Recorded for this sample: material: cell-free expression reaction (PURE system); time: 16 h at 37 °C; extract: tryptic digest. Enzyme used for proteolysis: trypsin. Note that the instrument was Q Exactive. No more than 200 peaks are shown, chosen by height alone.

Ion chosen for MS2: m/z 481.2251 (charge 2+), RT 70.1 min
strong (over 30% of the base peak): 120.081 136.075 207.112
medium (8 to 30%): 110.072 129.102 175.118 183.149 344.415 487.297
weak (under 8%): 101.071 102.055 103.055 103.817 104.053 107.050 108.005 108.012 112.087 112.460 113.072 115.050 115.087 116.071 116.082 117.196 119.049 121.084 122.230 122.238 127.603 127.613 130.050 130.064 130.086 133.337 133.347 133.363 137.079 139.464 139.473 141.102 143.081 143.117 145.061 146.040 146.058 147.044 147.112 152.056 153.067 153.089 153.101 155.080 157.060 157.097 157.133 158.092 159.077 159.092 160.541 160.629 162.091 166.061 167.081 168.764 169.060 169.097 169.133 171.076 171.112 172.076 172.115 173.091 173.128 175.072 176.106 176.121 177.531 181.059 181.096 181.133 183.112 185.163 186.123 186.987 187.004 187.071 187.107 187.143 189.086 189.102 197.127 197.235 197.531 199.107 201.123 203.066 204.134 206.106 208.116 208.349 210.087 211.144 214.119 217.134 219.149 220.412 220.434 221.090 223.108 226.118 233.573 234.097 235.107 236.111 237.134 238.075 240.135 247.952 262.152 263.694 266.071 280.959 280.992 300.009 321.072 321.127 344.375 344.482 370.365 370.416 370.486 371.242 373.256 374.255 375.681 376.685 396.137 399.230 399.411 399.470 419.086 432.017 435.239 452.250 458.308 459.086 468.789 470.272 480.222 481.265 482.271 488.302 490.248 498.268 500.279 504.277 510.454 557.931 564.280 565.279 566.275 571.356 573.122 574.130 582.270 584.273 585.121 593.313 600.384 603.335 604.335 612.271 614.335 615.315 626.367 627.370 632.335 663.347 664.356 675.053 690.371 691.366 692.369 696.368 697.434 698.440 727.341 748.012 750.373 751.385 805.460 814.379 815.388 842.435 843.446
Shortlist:
#1 FSYEM(+15.99)IR - 70%
Precursor neutral mass: 960.436 Da
Fragment matches: 120.08 immonium F | 136.08 immonium Y | 207.11 a2 | 175.12 y1 | 663.35 y5-CH4SO | 564.28 y4 | 121.08 immonium F 13C | 814.38 y6 | 235.11 b2 | 750.37 y6-CH4SO | 102.06 immonium E | 727.34 y5 | 500.28 y4-CH4SO | 137.08 immonium Y 13C | 158.09 y1-NH3 | 208.12 a2 13C | 112.09 immonium R-NH3 | 435.24 y3 | 815.39 y6 13C | 664.36 y5-CH4SO 13C | 371.24 y3-CH4SO | 565.28 y4 13C | 236.11 b2 13C | 176.12 y1 13C | 104.05 immonium M